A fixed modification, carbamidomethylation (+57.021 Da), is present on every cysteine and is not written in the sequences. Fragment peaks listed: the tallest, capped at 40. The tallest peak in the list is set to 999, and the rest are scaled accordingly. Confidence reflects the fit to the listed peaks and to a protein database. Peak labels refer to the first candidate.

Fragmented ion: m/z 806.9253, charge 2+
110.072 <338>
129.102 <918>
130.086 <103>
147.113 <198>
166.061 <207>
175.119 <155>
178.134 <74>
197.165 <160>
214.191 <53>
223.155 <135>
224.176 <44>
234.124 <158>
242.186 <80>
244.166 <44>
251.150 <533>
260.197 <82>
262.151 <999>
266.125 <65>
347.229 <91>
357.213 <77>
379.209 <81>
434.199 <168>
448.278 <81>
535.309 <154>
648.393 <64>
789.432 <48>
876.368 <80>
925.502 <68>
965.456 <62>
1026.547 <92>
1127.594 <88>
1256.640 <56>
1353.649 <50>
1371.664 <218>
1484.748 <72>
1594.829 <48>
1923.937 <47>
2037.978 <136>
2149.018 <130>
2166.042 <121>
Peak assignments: y1 +K at 147.113, y2 +I at 260.197, y3 +S at 347.229, y4 +T at 448.278, y5 +S at 535.309, y6 +L at 648.393, y8 +SW[+3.9949] at 925.502, y9 +T at 1026.547, y10 +T at 1127.594, y11 +E at 1256.640, y12 +D at 1371.664, y13 +I at 1484.748, b2 +KI at 242.186, b3 +D at 357.213, b8 at 965.456, b12 at 1353.649, y1-H2O at 129.102, y1-NH3 at 130.086, b2-H2O at 224.176, a2 at 214.191
Suggested sequence: KIDETTSW[+3.9949]LSTSIK
Confidence in the match: high
PTMs: oxidation to kynurenine on W8
Chemical formula: C70H117N17O26
Matched intensity: 42%
Cleavages seen: 12 of 13
Residues whose order the peaks leave open: S7-W8

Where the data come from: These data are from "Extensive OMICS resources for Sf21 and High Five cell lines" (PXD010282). Species listed for the study: Spodoptera frugiperda and Trichoplusia ni. Recorded for this sample: strain: Sf21; material: cells; extract: tryptic peptides, high pH reversed-phase prefractionated; method: MaxQuant Andromeda peak list, HCD FTMS. Digestion protease: trypsin. Charge deconvolution was applied to those fragments whose charge was readable.